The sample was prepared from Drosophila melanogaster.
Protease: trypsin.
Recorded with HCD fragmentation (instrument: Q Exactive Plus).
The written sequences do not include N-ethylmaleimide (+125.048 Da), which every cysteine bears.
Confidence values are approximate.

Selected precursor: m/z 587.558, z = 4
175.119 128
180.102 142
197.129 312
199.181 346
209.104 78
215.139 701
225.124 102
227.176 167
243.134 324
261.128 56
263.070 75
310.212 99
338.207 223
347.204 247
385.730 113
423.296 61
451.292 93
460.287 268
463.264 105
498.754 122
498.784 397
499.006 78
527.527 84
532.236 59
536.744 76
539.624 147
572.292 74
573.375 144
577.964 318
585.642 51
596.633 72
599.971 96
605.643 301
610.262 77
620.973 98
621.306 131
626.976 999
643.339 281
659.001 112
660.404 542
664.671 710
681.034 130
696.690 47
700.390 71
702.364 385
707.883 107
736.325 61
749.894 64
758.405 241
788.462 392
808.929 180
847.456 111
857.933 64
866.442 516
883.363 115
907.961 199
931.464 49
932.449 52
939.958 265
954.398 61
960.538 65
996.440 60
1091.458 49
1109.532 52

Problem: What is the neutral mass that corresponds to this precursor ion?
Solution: 2346.203 Da, from (m/z − 1.00728) × 4.

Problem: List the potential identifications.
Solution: {"ELLLM(ox)DTTFRDAHQSLLATR": "very high"}

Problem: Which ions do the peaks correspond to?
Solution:
m/z 175.119: y1
m/z 347.204: y3
m/z 460.287: y4
m/z 573.375: y5
m/z 660.404: y6
m/z 788.462: y7
m/z 463.264: y8++
m/z 498.784: y9++
m/z 707.883: y12++
m/z 758.405: y13++
m/z 808.929: y14++
m/z 539.624: y14+++
m/z 866.442: y15++
m/z 577.964: y15+++
m/z 939.958: y16++
m/z 626.976: y16+++
m/z 664.671: y17+++
m/z 498.754: y17++++
m/z 702.364: y18+++
m/z 243.134: b2
m/z 385.730: y7-H2O++
m/z 749.894: y13-NH3++
m/z 857.933: y15-NH3++
m/z 907.961: y16-CH4SO++
m/z 225.124: b2-H2O
m/z 338.207: b3-H2O
m/z 451.292: b4-H2O
m/z 215.139: a2
m/z 199.181: int LL-CO
m/z 209.104: int AH
m/z 227.176: int LL
m/z 261.128: int LM(ox)
m/z 263.070: int M(ox)D
m/z 499.006: y17++++ isotope